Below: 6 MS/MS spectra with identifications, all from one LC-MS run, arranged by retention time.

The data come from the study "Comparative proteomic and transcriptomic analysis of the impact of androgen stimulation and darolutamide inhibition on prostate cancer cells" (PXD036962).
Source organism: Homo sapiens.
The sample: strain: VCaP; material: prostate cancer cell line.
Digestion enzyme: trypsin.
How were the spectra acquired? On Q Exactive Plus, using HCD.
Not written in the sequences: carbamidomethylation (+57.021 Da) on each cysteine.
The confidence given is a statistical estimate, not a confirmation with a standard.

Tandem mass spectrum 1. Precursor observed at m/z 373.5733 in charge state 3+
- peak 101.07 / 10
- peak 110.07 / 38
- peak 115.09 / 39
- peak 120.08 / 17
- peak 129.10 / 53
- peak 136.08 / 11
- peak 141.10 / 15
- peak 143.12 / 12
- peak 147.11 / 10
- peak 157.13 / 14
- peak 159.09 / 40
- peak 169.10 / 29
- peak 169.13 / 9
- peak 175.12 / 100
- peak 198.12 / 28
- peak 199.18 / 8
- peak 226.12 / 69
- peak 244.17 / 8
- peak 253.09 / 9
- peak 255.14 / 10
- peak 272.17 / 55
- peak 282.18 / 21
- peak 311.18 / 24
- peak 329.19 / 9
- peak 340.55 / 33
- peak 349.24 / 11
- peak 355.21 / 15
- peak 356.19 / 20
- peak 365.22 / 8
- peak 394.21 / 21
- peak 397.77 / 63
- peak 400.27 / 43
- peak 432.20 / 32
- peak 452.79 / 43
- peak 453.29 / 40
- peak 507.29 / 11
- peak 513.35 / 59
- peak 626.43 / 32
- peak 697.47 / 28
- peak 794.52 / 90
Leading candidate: VPQPAILKPR
Chance of being right: 99%
PTMs: none; Precursor mass error: +0.8 ppm; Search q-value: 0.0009; Protein: DNA-directed RNA polymerase II subunit RPB1 (POLR2A, P24928); Protein positions: 574-583
Peak annotations:
- immonium Q, 101.07
- internal-PA-CO, 141.10
- internal-PA, 169.10
- a2, 169.13
- y1, 175.12
- internal-PQ-CO, 198.12
- internal-PQ, 226.12
- y2-NH3, 255.14
- y2, 272.17
- internal-PAI, 282.18
- y9+++, 340.55
- y6++, 349.24
- internal-PQPA, 394.21
- y7++, 397.77
- y3, 400.27
- y8-NH3++, 453.29
- internal-PQPAI, 507.29
- y4, 513.35
- y5, 626.43
- y6, 697.47
- y7, 794.52

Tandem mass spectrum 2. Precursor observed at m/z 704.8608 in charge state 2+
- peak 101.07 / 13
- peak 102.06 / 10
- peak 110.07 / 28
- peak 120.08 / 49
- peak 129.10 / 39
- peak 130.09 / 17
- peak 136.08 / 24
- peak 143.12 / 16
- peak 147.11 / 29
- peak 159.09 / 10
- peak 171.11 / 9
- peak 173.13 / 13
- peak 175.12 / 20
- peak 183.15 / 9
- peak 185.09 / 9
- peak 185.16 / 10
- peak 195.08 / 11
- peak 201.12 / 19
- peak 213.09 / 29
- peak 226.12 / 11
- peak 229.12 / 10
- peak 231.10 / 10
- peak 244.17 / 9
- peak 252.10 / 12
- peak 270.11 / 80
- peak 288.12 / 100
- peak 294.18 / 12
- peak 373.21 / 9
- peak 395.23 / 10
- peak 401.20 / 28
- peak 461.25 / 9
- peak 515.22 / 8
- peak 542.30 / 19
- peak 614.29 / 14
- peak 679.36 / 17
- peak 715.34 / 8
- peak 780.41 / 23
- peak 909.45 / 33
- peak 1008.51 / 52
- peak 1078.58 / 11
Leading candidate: (fo)-TTGIVETHFTFK
Chance of being right: 85%
Competing matches: something else, 15%
PTMs: formylation on the N-terminus; Precursor mass error: +2.6 ppm; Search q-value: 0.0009
Peak annotations:
- a1, 102.06
- immonium H, 110.07
- immonium F, 120.08
- y1-H2O, 129.10
- y1-NH3, 130.09
- internal-GI-CO, 143.12
- y1, 147.11
- internal-GI, 171.11
- internal-VE-CO, 201.12
- b2-H2O, 213.09
- internal-VE, 229.12
- b2, 231.10
- b3-H2O, 270.11
- b3, 288.12
- y2, 294.18
- a4, 373.21
- y3, 395.23
- b4, 401.20
- internal-ETHF, 515.22
- y4, 542.30
- y5, 679.36
- y6, 780.41
- y7, 909.45
- y8, 1008.51

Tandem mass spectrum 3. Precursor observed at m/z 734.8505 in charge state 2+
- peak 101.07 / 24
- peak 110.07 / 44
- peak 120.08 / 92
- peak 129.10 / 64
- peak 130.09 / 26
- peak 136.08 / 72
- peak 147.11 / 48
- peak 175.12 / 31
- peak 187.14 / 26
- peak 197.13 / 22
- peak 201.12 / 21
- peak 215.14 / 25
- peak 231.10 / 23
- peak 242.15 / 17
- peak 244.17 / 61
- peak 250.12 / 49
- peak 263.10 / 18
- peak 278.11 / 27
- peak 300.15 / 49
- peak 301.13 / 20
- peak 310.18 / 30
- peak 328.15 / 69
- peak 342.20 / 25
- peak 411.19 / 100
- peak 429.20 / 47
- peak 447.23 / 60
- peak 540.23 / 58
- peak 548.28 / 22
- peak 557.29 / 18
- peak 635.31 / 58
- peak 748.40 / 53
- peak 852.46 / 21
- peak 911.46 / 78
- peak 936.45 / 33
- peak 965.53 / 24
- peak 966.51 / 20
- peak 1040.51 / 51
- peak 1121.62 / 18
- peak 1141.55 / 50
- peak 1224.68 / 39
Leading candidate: (fo)-ADLTEYLSTHYK
Chance of being right: 90%
PTMs: formylation on the N-terminus; Precursor mass error: -1.2 ppm; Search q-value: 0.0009; Protein: Cytochrome b-c1 complex subunit 1, mitochondrial (UQCRC1, P31930); Protein positions: 214-225
Peak annotations:
- immonium H, 110.07
- y1-H2O, 129.10
- y1-NH3, 130.09
- immonium Y, 136.08
- y1, 147.11
- internal-LT-CO, 187.14
- internal-LT-H2O, 197.13
- internal-LS, 201.12
- internal-LT, 215.14
- internal-TE, 231.10
- a3, 300.15
- internal-HY, 301.13
- y2, 310.18
- b3, 328.15
- b4-H2O, 411.19
- b4, 429.20
- y3, 447.23
- b5-H2O, 540.23
- y4, 548.28
- y5, 635.31
- y6, 748.40
- y7, 911.46
- y8, 1040.51
- y9, 1141.55

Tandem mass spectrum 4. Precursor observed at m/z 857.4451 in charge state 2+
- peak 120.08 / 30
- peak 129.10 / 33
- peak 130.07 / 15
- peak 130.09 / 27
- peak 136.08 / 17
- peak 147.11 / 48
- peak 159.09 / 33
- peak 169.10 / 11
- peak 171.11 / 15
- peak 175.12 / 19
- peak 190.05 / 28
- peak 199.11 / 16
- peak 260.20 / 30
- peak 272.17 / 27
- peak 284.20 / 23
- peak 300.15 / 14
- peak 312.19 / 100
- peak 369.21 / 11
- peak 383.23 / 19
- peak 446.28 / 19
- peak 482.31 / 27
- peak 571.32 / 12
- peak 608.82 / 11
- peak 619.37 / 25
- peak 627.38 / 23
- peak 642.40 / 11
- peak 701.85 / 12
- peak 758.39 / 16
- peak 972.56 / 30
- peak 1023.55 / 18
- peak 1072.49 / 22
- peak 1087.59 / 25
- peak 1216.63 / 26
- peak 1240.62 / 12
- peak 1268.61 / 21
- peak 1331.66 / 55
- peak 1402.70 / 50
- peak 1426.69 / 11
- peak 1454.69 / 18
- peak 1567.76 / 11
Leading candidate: (fo)-GILADEDSSRPVWLK
Chance of being right: 85%
Competing matches: something else, 15%
PTMs: formylation on the N-terminus; Precursor mass error: +1.3 ppm; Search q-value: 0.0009; Protein: Fatty acid synthase (FASN, P49327); Protein positions: 1430-1444
Peak annotations:
- y1-H2O, 129.10
- y1-NH3, 130.09
- y1, 147.11
- immonium W, 159.09
- a2, 171.11
- b2, 199.11
- y2, 260.20
- a3, 284.20
- internal-LAD, 300.15
- b3, 312.19
- b4, 383.23
- y3, 446.28
- y10++, 608.82
- y5, 642.40
- y12++, 701.85
- y13++, 758.39
- y8, 972.56
- b10, 1072.49
- y9, 1087.59
- y10, 1216.63
- a12, 1240.62
- b12, 1268.61
- y11, 1331.66
- y12, 1402.70
- a13, 1426.69
- b13, 1454.69

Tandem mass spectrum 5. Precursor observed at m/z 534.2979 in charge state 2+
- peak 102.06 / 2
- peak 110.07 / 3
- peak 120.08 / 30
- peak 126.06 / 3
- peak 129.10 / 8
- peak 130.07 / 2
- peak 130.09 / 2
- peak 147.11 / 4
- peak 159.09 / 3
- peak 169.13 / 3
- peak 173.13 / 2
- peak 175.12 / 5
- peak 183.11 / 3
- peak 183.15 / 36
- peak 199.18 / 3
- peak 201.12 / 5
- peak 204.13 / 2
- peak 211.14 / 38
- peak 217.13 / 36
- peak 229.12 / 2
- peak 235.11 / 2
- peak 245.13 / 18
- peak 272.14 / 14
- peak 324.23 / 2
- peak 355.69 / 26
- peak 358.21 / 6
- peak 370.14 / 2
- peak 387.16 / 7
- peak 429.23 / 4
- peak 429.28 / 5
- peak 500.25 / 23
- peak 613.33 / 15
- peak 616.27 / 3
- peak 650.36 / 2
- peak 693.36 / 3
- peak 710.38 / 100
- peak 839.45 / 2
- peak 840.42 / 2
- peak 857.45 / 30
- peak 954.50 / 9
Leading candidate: LPFPIIDD(-h2o)R
Chance of being right: 90%
PTMs: dehydration on D8; Precursor mass error: +0.1 ppm; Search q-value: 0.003; Protein: Peroxiredoxin-6 (PRDX6, P30041); Protein positions: 98-106
Peak annotations:
- immonium F, 120.08
- y1, 175.12
- a2, 183.15
- internal-ID-CO, 201.12
- b2, 211.14
- internal-PF-CO, 217.13
- internal-ID, 229.12
- internal-PF, 245.13
- y2, 272.14
- internal-PII, 324.23
- y6++, 355.69
- b3, 358.21
- y3-NH3, 370.14
- y3, 387.16
- y7++, 429.23
- y4, 500.25
- y5, 613.33
- y6-NH3, 693.36
- y6, 710.38
- y7-H2O, 839.45
- y7-NH3, 840.42
- y7, 857.45
- y8, 954.50

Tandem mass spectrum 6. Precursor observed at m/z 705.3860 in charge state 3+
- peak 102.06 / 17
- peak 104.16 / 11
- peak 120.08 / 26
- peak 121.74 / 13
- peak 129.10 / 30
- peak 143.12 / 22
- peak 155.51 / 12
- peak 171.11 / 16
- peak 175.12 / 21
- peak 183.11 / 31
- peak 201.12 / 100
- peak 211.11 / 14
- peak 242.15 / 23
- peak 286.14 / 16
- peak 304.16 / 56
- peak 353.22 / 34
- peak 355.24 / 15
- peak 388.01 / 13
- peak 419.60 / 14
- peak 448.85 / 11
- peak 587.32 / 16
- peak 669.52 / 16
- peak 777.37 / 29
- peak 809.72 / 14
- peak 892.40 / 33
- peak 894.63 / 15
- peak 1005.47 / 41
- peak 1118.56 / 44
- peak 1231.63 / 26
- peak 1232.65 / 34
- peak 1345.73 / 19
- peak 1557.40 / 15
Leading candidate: EVGLEGALLILLDKETDER as its M+1 isotope
Chance of being right: 90%
PTMs: none; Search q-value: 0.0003; Protein: HEAT repeat-containing protein 5A (HEATR5A, Q86XA9); Protein positions: 1122-1140
Peak annotations:
- a1, 102.06
- internal-GL-CO, 143.12
- internal-GL, 171.11
- y1, 175.12
- a2, 201.12
- b2-H2O, 211.11
- internal-GAL, 242.15
- b3, 286.14
- y2, 304.16
- internal-GALL, 355.24
- y6, 777.37
- y7, 892.40
- y8, 1005.47
- y9, 1118.56
- y10, 1231.63